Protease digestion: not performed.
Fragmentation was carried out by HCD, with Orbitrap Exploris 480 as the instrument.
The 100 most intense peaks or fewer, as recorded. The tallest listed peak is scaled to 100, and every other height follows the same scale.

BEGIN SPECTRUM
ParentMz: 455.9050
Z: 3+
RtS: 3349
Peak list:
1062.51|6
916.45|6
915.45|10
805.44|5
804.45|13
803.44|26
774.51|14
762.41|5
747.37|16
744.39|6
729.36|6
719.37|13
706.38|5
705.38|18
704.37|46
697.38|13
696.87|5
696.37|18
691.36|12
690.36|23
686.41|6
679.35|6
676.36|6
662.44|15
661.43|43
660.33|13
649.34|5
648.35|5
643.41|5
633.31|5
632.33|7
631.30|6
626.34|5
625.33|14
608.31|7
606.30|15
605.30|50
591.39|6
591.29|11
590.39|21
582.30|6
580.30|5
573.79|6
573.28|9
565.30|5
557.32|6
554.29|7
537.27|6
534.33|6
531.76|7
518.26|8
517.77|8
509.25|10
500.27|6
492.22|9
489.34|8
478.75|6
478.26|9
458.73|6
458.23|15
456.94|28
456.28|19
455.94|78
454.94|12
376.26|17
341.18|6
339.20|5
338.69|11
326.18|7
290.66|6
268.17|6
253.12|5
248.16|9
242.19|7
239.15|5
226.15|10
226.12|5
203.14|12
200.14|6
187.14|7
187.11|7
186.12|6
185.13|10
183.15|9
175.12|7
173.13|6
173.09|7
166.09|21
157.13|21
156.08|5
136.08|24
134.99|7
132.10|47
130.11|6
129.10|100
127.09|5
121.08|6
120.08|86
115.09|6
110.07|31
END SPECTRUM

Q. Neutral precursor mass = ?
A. Take the m/z, subtract 1.00728, multiply what remains by 3, and you get 1364.693 Da.

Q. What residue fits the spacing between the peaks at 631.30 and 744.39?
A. It works out to 113.09, which fits leucine or isoleucine (L/I) (residue mass 113.08).

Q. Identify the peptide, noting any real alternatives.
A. KYAHMINGFTAL
Conf.: 99%

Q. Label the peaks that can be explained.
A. imm(H) = 110.07; imm(F) = 120.08; imm(F) 13C = 121.08; y(1) = 132.10; imm(Y) = 136.08; y(2)-H2O = 185.13; y(2) = 203.14; b(8)++ = 458.23; b(8)++ 13C = 458.73; b(4) = 500.27; b(9)++ = 531.76; b(10)-H2O++ = 573.28; b(10)-H2O++ 13C = 573.79; y(6)-NH3 = 605.30; y(6)-NH3 13C = 606.30; b(5) = 631.30; b(6) = 744.39; b(8) = 915.45; b(8) 13C = 916.45; b(9) = 1062.51

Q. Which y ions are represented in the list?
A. y1 and y2.

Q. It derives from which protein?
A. Adenylosuccinate synthetase isozyme 2 (ADSS2, P30520, Homo sapiens), residues 347 to 358.